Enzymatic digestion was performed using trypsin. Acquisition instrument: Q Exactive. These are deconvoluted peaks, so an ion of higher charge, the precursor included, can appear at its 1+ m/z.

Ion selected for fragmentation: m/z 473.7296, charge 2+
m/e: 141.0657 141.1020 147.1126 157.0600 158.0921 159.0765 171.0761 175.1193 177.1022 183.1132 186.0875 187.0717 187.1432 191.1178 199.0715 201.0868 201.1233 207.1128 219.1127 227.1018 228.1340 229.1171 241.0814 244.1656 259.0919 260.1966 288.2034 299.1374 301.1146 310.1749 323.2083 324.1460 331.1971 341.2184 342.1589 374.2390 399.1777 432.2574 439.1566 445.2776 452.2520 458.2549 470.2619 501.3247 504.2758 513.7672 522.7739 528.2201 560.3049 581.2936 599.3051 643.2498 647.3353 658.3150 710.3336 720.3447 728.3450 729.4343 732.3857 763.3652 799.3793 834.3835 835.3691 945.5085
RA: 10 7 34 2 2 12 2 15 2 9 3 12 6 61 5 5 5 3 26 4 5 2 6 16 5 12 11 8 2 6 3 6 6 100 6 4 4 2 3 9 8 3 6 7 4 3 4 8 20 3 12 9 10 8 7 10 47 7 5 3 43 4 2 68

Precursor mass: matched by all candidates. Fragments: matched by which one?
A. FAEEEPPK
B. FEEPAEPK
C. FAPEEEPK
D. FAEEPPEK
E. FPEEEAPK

A
Per candidate, the matched b and y ions number 8 for A, 3 for B, 5 for C, 6 for D and 3 for E.

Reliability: 99%
Peaks accounted for: [(341.22, "y3"), (191.12, "a2"), (728.35, "y6"), (799.38, "y7"), (147.11, "y1"), (219.11, "b2"), (244.17, "y2"), (599.31, "y5"), (452.25, "y4-H2O"), (710.33, "y6-H2O"), (470.26, "y4"), (241.08, "internal EE-H2O"), (201.09, "internal AE"), (259.09, "internal EE"), (227.10, "internal EP"), (323.21, "y3-H2O"), (581.29, "y5-H2O")]